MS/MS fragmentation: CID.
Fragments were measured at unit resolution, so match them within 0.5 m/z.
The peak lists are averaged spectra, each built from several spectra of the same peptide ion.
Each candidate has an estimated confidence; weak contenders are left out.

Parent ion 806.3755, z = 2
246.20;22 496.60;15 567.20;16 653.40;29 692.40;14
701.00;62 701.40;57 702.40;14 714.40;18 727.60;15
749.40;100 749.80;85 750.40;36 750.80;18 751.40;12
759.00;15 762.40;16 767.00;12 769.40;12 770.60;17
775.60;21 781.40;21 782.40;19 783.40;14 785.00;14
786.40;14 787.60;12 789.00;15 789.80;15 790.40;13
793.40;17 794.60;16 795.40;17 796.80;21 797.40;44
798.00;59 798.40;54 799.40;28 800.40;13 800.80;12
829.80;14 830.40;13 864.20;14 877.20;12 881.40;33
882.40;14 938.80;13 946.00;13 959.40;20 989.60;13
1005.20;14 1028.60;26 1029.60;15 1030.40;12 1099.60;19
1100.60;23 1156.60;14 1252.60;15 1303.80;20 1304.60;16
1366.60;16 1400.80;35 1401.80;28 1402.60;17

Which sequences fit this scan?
{"NPPGFAFVEYEDAR": "99%"}

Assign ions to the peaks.
749.40 is y(13)²⁺, 701.00 is y(12)²⁺, 797.40 is precursor-H2O²⁺, 1400.80 is y(12), 881.40 is y(7), 653.40 is y(5), 1401.80 is y(12) isotope, 1028.60 is y(8), 246.20 is y(2), 1303.80 is y(11), 959.40 is b(9), 1099.60 is y(9), 782.40 is y(6), 714.40 is b(7)-NH3, 1366.60 is b(12), 1029.60 is y(8) isotope, 882.40 is y(7) isotope, 830.40 is b(8)

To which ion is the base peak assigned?
The ion y(13)²⁺ accounts for m/z 749.40: the last 13 residues (PPGFAFVEYEDAR), charge 2+.

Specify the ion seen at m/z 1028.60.
m/z 1028.60 represents y(8), namely the last 8 residues (FVEYEDAR), charge 1+.